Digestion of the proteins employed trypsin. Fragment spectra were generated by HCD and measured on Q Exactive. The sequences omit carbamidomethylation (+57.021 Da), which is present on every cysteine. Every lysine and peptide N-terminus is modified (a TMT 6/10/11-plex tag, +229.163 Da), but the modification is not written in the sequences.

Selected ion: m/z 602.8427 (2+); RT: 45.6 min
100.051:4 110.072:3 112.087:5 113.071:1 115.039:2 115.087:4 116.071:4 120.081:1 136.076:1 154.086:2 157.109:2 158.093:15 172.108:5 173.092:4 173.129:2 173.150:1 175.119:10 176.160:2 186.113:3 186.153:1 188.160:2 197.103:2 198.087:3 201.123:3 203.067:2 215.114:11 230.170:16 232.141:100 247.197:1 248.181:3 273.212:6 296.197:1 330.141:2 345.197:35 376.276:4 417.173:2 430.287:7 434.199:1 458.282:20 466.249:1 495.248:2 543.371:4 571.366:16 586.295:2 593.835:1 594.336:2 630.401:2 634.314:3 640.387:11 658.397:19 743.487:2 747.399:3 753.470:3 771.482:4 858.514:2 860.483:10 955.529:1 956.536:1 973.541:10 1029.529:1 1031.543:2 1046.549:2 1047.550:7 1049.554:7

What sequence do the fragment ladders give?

The uncharged mass of the precursor at m/z 602.8427 (2+) is 1203.671 Da.

Stepping through the y ions from the C-terminus, beginning from water plus a proton (19.018):
y1 175.119: +156.101 = R
y2 232.141: +57.022 = G
y4 434.199: +202.058 = a gap that fits A + M, or D + S (order open)
y6 634.314: +200.115 = a gap that fits L/I + S, or T + V (order open)
y7 747.399: +113.085 = L/I
y8 860.483: +113.084 = L/I
Intact peptide (MH+) less the final y ion: 344.20 = D with the terminal +229.16

Starting from a proton (1.007), the b series reads from the N-terminus:
b1 345.197: +344.190 = D with the terminal +229.16
b2 458.282: +113.085 = L/I
b3 571.366: +113.084 = L/I
b4 658.397: +87.031 = S
b5 771.482: +113.085 = L/I
b6 858.514: +87.032 = S
b7 973.541: +115.027 = D
The gap from the last b ion to the whole peptide (MH+, less water) is 213.13, which corresponds to a gap that fits G + R, or N + V (order open)

The peptide that matches is DLLSISDGR, with a calculated mass of 1203.666 Da. The mass differences alone cannot distinguish L from I.

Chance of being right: 99%
Ions assigned: R-NH3 immonium = 112.087 | y1-H2O+ = 157.109 | y1-NH3+ = 158.093 | internal LS-CO = 173.129 | y1+ = 175.119 | internal LS = 201.123 | internal SD = 203.067 | y2-NH3+ = 215.114 | tag ion = 230.170 | y2+ = 232.141 | y3-NH3+ = 330.141 | b1+ = 345.197 | y4-NH3+ = 417.173 | a2+ = 430.287 | y4+ = 434.199 | b2+ = 458.282 | a3+ = 543.371 | b3+ = 571.366 | p-H2O++ = 593.835 | p-H2O++ iso1 = 594.336 | a4+ = 630.401 | y6+ = 634.314 | b4-H2O+ = 640.387 | b4+ = 658.397 | a5+ = 743.487 | y7+ = 747.399 | b5-H2O+ = 753.470 | b5+ = 771.482 | b6+ = 858.514 | y8+ = 860.483 | b7-H2O+ = 955.529 | b7-H2O+ iso1 = 956.536 | b7+ = 973.541